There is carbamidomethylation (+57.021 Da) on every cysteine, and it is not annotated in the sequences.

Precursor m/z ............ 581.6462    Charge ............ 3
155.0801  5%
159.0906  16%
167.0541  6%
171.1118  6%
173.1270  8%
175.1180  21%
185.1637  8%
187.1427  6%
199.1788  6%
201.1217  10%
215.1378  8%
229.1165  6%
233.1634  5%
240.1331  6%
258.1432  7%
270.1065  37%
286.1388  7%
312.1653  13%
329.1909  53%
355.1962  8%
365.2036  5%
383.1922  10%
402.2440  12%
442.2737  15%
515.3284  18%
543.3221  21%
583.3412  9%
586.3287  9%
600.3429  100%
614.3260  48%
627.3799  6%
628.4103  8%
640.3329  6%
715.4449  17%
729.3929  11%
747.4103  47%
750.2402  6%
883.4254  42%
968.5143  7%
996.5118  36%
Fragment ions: y1 +R = 175.1180, y3 +PG = 329.1909, y4 +L = 442.2737, y5 +T = 543.3221, y6 +G = 600.3429, y7 +F = 747.4103, b2 +KE = 258.1432, b5 +WGI = 614.3260, b8 +PGD = 883.4254, b9 +L = 996.5118, y3-NH3 = 312.1653, y7-H2O = 729.3929, y7-H2O 2+ = 365.2036, b2-H2O = 240.1331, a5 = 586.3287, a9 = 968.5143, internal PG = 155.0801, internal GI = 171.1118, internal TL-CO = 187.1427, internal DL-CO = 201.1217, internal TL = 215.1378, internal DL = 229.1165, internal PGD = 270.1065, internal GDL = 286.1388, internal IPGD = 383.1922, imm W = 159.0906
Rank 1: KEWGIPGDLFGTLPGR, probability 99%
Formula: C81H123N21O22
Precursor error: +0.9 ppm
Share of listed intensity explained: 82%
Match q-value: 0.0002
Likely also present: M(+15.99)PCTEDYLSLILNR (3+, m/z 580.95): y3 = 402.2440, y4 = 515.3284, y5 = 628.4103, y6 = 715.4449, b6 = 750.2402

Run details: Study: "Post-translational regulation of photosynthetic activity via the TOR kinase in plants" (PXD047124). The sample was prepared from Nicotiana benthamiana. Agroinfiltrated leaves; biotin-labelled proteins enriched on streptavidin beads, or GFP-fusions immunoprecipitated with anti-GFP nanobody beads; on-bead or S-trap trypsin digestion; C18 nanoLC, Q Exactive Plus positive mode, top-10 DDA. Digestion enzyme: trypsin. Method used for fragmentation: HCD.